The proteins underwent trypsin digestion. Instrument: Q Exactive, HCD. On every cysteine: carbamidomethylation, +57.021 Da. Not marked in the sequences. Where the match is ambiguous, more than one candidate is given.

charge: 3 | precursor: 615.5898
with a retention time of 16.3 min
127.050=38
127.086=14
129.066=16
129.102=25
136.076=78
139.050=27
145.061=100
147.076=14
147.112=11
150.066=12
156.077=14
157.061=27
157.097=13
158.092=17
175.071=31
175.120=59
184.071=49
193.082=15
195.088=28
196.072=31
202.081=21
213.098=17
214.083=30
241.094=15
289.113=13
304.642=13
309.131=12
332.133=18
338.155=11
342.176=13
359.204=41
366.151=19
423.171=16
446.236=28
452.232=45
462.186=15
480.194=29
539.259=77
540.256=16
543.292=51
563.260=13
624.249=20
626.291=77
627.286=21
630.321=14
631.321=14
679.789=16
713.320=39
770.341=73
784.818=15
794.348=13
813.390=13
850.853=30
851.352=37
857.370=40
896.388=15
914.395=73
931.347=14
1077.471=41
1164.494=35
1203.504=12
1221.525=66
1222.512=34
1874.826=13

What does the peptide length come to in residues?
Residues: 22.

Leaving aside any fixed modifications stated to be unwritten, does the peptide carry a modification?
No, there is none to report.

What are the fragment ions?
127.050 (b_2-H2O); 136.076 (imm. Y); 145.061 (b_2); 147.076 (internal-SS-CO); 157.061 (internal-SS-H2O); 158.092 (y_1-NH3); 175.071 (internal-SS); 175.120 (y_1); 184.071 (b_3-H2O); 195.088 (internal-GH); 202.081 (b_3); 241.094 (b_4-H2O); 289.113 (internal-GSGS); 304.642 (y_6-H2O^2); 309.131 (internal-GGGH); 332.133 (b_10-H2O^2); 452.232 (y_4); 539.259 (y_5); 624.249 (b_9); 626.291 (y_6); 679.789 (y_14^2); 713.320 (y_7); 770.341 (y_8); 784.818 (y_18-H2O^2); 850.853 (y_20^2); 851.352 (y_20^2+i); 857.370 (y_9); 896.388 (y_10-H2O); 914.395 (y_10); 931.347 (b_12); 1077.471 (y_11); 1164.494 (y_12); 1203.504 (y_13-H2O); 1221.525 (y_13)

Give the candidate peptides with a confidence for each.
GSGGGGGGHGSYGSGSSSGGYR
Probability: 99%

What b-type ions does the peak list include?
b2, b3, b9 and b12.

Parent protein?
Keratin, type II cytoskeletal 1 (KRT1, P04264, Homo sapiens), residues 567 to 588.